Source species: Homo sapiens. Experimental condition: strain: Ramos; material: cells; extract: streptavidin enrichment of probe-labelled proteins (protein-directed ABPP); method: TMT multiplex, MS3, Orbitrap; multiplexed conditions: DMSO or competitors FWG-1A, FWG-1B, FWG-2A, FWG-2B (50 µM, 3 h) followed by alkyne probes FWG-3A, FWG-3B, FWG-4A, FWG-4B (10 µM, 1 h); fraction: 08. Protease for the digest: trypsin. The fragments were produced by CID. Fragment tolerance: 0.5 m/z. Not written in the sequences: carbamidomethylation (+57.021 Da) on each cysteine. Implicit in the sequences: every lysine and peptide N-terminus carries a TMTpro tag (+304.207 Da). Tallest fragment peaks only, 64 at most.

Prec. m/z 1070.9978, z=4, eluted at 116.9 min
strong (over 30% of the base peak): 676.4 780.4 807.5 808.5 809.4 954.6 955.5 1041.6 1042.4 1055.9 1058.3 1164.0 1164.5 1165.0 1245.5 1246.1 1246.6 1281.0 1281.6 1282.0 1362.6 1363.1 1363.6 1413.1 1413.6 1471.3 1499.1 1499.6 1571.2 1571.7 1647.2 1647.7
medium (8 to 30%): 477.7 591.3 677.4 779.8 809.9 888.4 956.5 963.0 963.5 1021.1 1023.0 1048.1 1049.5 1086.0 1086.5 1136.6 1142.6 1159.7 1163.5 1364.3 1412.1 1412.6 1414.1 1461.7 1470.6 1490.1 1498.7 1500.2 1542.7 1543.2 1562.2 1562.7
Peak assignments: 676.4 b4, 807.5 b5, 808.5 b5 isotope, 954.6 b6, 955.5 b6 isotope, 1041.6 b7, 1042.4 b7 isotope, 1049.5 y9, 1136.6 y10, 1142.6 b8, 1164.0 y21(2+), 1245.5 y22(2+), 1281.0 y23(2+), 1362.6 y24(2+), 1363.6 y12, 1413.1 y25(2+), 1498.7 y27(2+)
Top hit: LSGNMFSTGSGNTYAYGVMDSGYRPNLSPEEAYDLGR
Probability: 0.90
Other contenders: none close
PTMs: only the fixed ones
Chemical formula: C179[13C]7H279N47[15N]2O63S2
Calculated mass: 4279.9751 Da
Precursor error: -3.0 ppm
Matched intensity: 31%
Cleavages seen: 14 of 36
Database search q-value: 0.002
Stretches of unproven order: L1-N4, G9-S10, G11-N12, G17-P25, N26-L27, P29-R37